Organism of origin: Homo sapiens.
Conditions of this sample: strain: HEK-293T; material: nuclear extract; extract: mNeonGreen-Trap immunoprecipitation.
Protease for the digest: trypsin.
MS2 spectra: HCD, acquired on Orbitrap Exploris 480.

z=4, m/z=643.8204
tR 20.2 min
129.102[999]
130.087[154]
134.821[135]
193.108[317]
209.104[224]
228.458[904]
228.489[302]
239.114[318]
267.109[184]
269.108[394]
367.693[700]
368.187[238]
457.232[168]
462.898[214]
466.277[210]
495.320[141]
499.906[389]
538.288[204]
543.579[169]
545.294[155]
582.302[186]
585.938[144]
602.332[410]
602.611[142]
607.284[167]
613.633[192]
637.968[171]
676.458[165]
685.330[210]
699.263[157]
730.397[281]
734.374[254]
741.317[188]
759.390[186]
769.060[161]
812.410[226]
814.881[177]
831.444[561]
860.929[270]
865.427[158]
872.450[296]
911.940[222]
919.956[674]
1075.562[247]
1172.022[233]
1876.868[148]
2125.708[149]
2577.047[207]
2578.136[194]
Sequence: HMVTHKPGTDQHQMLTQGAGNRK, 0.90
PTMs: none; Monoisotopic mass: 2571.2547 Da; Mass error: -0.9 ppm; Backbone bonds with an ion: 9 of 22; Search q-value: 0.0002; From protein: Zinc finger E-box-binding homeobox 2 (ZEB2, O60315); Residues: 259-281; Order not fixed by the main ion series: V3-K6, G8-H12, L15-T16, G18-K23
Peak assignments: 129.10 is y(1)-H2O+, 130.09 is y(1)-NH3+, 269.11 is b(2)+, 367.69 is b(6)++, 466.28 is int VTHK, 499.91 is b(13)+++, 538.29 is y(10)++, 543.58 is b(14)+++, 602.33 is y(6)+, 613.63 is y(17)+++, 685.33 is b(12)++, 730.40 is y(7)+, 734.37 is b(6)+, 812.41 is y(22)+++, 814.88 is b(14)++, 831.44 is b(7)+, 919.96 is y(17)++, 1075.56 is y(10)+